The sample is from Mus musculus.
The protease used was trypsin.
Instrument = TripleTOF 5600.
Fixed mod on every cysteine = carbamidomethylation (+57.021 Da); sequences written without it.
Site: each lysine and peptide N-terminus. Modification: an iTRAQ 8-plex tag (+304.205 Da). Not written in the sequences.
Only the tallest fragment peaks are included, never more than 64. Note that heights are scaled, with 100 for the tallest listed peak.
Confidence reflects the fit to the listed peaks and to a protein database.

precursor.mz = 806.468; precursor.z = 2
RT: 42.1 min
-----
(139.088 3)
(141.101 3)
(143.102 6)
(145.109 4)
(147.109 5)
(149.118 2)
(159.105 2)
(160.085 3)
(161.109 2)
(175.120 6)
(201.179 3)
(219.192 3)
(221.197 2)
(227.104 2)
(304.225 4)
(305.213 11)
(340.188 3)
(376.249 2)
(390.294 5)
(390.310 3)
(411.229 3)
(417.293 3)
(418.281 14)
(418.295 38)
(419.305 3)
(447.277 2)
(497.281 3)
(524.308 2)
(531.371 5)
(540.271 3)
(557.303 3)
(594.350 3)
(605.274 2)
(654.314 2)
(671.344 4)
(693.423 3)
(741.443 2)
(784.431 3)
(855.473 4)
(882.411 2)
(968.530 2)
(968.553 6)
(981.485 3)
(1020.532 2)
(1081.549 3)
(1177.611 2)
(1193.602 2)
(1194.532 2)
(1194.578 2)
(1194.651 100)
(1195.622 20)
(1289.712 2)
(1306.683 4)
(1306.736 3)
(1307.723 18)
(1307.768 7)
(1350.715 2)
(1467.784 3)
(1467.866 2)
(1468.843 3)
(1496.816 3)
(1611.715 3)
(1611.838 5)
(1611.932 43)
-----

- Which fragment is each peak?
  175.120 (y1 +R), 557.303 (y5), 671.344 (y6 +N), 784.431 (y7 +I), 855.473 (y8 +A), 968.553 (y9 +L), 1194.651 (y11 +PE), 418.295 (b1 +I), 540.271 (y5-NH3), 654.314 (y6-NH3), 1177.611 (y11-NH3), 390.294 (a1), 1611.932 (parent), 227.104 (PE internal), 340.188 (PEL internal), 524.308 (PELAI internal), 305.213 (cleaved tag)

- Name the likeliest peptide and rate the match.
  IPELAINPLGDR
Confidence in the match: 99%

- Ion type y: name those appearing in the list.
  y1, y5, y6, y7, y8, y9 and y11.

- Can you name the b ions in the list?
  b1.